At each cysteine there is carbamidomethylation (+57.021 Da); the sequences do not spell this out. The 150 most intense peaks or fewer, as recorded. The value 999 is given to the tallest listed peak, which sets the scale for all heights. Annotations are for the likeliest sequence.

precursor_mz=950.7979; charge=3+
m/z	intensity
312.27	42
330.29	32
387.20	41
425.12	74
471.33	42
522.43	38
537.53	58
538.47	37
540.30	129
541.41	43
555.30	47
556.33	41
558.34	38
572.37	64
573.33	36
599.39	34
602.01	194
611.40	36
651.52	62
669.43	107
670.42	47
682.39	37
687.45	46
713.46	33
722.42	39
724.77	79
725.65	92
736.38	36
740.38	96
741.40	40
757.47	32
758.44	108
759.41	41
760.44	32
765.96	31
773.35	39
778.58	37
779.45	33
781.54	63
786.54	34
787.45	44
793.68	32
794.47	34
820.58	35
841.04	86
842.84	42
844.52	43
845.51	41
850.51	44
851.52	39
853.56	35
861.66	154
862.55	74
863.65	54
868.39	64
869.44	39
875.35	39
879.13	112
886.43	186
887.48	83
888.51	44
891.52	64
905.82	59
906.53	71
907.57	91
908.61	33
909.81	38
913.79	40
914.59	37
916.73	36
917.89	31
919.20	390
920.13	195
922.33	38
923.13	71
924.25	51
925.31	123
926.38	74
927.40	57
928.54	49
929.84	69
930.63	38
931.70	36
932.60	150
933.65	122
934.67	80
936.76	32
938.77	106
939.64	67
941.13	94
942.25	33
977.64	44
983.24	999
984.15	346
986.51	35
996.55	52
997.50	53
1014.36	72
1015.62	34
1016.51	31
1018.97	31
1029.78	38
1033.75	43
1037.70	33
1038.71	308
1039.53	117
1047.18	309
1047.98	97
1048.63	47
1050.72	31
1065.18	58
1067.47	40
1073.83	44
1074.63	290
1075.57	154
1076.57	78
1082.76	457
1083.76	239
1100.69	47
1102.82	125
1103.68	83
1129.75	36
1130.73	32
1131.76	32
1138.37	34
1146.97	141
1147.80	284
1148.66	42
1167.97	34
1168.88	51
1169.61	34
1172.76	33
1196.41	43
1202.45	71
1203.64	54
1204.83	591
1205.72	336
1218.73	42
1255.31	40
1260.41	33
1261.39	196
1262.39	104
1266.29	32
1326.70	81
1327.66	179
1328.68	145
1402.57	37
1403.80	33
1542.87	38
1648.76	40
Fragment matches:
* 387.20 = y3
* 778.58 = y6
* 906.53 = y8
* 977.64 = y9
* 1074.63 = y10
* 602.01 = y11++
* 861.66 = y15++
* 919.20 = y16++
* 983.24 = y18++
* 1047.18 = y19++
* 1082.76 = y20++
* 1146.97 = y21++
* 1204.83 = y22++
* 1261.39 = y23++
* 879.13 = y24+++
* 330.29 = b3
* 558.34 = b5
* 687.45 = b6
* 758.44 = b7
* 886.43 = b8
* 1402.57 = b13
* 1648.76 = b15
* 540.30 = b5-H2O
* 669.43 = b6-H2O
* 740.38 = b7-H2O
* 925.31 = b9-H2O
* 541.41 = b5-H2O M+1
* 670.42 = b6-H2O M+1
* 741.40 = b7-H2O M+1
* 759.41 = b7 M+1
* 887.48 = b8 M+1
* 1075.57 = y10 M+1
Rank 1: ESLLDEAQGADCLM[Oxidation]VKPAGAYLDVLR - weak; else ESLLDEAQGADCLM[Oxidation]VKPAGAYLDIVR - weak

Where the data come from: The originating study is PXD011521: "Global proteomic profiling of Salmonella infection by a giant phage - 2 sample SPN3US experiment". The proteins underwent trypsin digestion. Spectra were acquired on LTQ Orbitrap Velos. Fragment m/z values are accurate only to about 0.5.